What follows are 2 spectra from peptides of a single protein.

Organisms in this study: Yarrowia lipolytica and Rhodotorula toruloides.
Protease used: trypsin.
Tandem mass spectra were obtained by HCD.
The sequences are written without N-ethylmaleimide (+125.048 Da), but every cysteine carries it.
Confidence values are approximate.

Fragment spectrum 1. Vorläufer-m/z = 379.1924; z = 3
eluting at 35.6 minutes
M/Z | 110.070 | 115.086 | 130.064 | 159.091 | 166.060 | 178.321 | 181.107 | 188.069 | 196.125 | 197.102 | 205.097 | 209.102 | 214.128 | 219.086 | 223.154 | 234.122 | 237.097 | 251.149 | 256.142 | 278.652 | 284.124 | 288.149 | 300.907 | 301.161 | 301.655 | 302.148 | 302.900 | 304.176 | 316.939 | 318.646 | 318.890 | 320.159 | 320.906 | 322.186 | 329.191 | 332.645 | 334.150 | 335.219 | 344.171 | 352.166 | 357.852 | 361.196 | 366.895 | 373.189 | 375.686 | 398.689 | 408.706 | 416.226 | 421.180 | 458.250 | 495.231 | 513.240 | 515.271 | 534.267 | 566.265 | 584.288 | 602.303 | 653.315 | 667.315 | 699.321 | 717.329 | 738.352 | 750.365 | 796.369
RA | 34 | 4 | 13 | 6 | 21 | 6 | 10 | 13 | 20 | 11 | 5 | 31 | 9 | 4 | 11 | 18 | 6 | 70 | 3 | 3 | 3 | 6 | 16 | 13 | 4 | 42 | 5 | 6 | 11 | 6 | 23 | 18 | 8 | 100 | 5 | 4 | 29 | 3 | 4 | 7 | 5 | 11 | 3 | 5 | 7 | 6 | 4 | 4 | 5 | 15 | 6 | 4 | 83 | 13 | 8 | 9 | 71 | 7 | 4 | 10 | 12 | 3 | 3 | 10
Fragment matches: 322.186 b3, 515.271 y4, 602.303 y5, 251.149 b2, 302.148 y2, 110.070 immonium H, 209.102 int(HA), 458.250 y3, 301.161 int(SGR), 534.267 b5, 717.329 y6, 223.154 a2, 699.321 y6-18, 796.369 y7-18, 181.107 int(HA-28), 214.128 int(GR), 584.288 y5-18, 159.091 immonium W, 398.689 y7-18^2, 304.176 b3-18, 373.189 precursor-18^3, 421.180 int(HAPD), 205.097 y1, 408.706 b8-18^2, 301.655 y5^2, 513.240 int(PDSGR), 284.124 int(APD)
Peptide: IHAPDSGRPW
Assignment confidence: 0.99
Lower-ranked matches: none close

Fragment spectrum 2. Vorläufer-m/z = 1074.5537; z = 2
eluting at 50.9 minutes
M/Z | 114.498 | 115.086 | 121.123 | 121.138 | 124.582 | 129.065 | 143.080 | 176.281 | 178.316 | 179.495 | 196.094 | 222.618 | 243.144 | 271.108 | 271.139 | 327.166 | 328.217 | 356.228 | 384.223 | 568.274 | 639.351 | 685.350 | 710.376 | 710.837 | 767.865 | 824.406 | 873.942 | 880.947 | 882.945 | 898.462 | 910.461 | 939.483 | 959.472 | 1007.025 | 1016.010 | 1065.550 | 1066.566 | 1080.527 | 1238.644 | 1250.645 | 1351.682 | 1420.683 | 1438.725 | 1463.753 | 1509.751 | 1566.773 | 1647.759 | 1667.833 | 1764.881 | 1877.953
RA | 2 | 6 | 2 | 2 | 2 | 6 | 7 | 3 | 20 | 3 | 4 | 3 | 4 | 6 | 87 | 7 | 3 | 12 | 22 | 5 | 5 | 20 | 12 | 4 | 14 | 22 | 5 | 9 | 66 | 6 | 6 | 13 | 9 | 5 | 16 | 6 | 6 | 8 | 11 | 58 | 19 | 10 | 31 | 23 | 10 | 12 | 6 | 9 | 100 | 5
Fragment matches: 1764.881 y17, 271.139 b3, 882.945 y17^2, 1250.645 y11, 1438.725 y13, 1463.753 b15, 384.223 b4, 685.350 y6, 1351.682 y12, 1016.010 b20^2, 939.483 y18^2, 356.228 a4, 1566.773 y15, 710.376 b8, 1238.644 b13, 1509.751 y14, 1667.833 y16, 959.472 b19^2, 143.080 b2, 327.166 int(PTGA), 1065.550 precursor-18^2, 898.462 b10, 1066.566 y9, 129.065 int(GA), 910.461 y8, 115.086 a2, 1877.953 y18, 639.351 b7, 873.942 y17-18^2, 568.274 int(PQDNI), 243.144 a3
Peptide: AAQLPTGASTPSRPQPQDNIV
Assignment confidence: 0.99
Lower-ranked matches: none close

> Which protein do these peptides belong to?
ATP-citrate synthase (FGENESH: predicted gene_11.31, A0A0K3CJ29, Rhodotorula toruloides).

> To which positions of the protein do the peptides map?
AAQLPTGASTPSRPQPQDNIV (504-524), IHAPDSGRPW (530-539).

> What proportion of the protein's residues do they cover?
31 of its 1157 residues (3%).